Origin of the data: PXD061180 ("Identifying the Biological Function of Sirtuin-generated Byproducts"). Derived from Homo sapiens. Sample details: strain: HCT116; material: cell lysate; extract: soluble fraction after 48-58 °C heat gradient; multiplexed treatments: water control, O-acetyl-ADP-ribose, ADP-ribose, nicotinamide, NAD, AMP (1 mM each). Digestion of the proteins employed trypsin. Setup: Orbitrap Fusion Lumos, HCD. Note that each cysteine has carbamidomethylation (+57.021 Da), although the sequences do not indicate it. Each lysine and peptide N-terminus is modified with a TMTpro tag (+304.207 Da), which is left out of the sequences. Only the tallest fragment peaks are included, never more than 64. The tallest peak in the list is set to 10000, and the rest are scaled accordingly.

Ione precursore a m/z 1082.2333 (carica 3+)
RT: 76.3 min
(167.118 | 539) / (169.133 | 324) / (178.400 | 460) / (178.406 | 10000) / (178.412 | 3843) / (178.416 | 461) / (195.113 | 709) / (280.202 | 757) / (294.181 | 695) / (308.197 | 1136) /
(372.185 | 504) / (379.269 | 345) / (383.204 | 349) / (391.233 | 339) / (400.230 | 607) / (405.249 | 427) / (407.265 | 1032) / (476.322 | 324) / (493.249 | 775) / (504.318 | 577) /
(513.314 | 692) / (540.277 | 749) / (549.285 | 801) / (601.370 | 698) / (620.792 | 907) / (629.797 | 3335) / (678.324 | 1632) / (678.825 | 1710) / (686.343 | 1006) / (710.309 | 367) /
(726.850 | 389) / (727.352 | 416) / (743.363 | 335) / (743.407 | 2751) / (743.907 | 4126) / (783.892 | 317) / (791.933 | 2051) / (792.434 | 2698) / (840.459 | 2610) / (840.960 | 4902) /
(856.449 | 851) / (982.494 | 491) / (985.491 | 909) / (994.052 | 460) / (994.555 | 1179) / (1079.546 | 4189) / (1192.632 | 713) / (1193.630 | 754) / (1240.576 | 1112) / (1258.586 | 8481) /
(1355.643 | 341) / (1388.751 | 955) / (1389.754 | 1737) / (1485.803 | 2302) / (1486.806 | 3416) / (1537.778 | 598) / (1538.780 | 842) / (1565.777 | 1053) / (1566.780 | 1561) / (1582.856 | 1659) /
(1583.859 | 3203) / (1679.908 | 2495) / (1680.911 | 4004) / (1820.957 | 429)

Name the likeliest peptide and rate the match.
* EDHGLETGDPPLPPPPVLPGPGEELPGAR (99%)

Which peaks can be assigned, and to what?
| m/z | ion |
|---|---|
| 1258.586 | b9 |
| 840.960 | y17++ iso1 |
| 1079.546 | y11 |
| 743.907 | y15++ iso1 |
| 1680.911 | y17 iso1 |
| 1486.806 | y15 iso1 |
| 629.797 | b9++ |
| 743.407 | y15++ |
| 792.434 | y16++ iso1 |
| 840.459 | y17++ |
| 1679.908 | y17 |
| 1485.803 | y15 |
| 791.933 | y16++ |
| 678.825 | b10++ iso1 |
| 1582.856 | y16 |
| 678.324 | b10++ |
| 1566.780 | b12 iso1 |
| 308.197 | internal PPL |
| 1240.576 | b9-H2O |
| 1565.777 | b12 |
| 407.265 | internal PPVL |
| 686.343 | b3 |
| 1388.751 | y14 |
| 985.491 | b6 |
| 620.792 | b9-H2O++ |
| 856.449 | b5 |
| 1538.780 | a12 iso1 |
| 549.285 | b2 |
| 493.249 | b6++ |
| 1193.630 | y12 iso1 |
| 540.277 | y11++ |
| 1192.632 | y12 |
| 195.113 | internal PP |
| 601.370 | internal PPPPVL |
| 294.181 | internal PPV |
| 513.314 | y5 |
| 400.230 | y4 |
| 1537.778 | a12 |
| 504.318 | internal PPPVL |
| 167.118 | internal PP-CO |
| 372.185 | b4++ |
| 982.494 | y10 |
| 994.052 | y20++ |
| 405.249 | internal PPLP |
| 727.352 | b11++ iso1 |
| 726.850 | b11++ |
| 383.204 | y4-NH3 |
| 1355.643 | b10 |
| 391.233 | internal PPPV |
| 743.363 | b4 |

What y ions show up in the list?
y4, y5, y10, y11, y12, y14, y15, y16, y17 and y20.